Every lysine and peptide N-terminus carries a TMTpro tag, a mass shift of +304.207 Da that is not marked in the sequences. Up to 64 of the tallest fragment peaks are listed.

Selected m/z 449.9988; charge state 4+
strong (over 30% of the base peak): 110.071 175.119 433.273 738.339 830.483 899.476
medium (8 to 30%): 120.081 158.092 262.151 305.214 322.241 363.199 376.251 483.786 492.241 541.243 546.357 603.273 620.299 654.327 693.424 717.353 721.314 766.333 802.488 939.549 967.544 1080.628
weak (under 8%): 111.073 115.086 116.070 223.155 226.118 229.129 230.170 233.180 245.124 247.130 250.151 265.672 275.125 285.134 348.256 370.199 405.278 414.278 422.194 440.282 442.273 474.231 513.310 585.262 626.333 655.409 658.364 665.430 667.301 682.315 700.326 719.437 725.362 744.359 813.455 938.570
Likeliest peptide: QLFHHLPQETSR
ID confidence: firm
Monoisotopic mass: 1795.9654 Da | Mass error: +0.4 ppm | Matched intensity: 57% | Bond coverage: 11 of 11 | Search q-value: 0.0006 | Organism: Mus musculus | Measured neutral mass: 1795.966 Da | Stretches of unproven order: none
Peak annotations:
* 175.119 = y1+
* 262.151 = y2+
* 363.199 = y3+
* 492.241 = y4+
* 620.299 = y5+
* 717.353 = y6+
* 433.273 = b1+
* 546.357 = b2+
* 693.424 = b3+
* 830.483 = b4+
* 967.544 = b5+
* 1080.628 = b6+
* 158.092 = y1-NH3+
* 245.124 = y2-NH3+
* 474.231 = y4-H2O+
* 603.273 = y5-NH3+
* 700.326 = y6-NH3+
* 813.455 = b4-NH3+
* 405.278 = a1+
* 665.430 = a3+
* 802.488 = a4+
* 939.549 = a5+
* 226.118 = internal PQ
* 247.130 = internal HH-CO
* 275.125 = internal HH
* 285.134 = internal FH
* 422.194 = internal FHH
* 110.071 = immonium H
* 120.081 = immonium F
* 305.214 = intact tag
* 111.073 = immonium H iso1

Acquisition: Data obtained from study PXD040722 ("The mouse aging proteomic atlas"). The sample was sourced from Mus musculus. Recorded for this sample: strain: C57BL/6J; genotype: wild type; mixed in run: ages 6, 15, 24 and 30 months. Proteins were digested with trypsin. What were the spectra measured on? Orbitrap Fusion Lumos.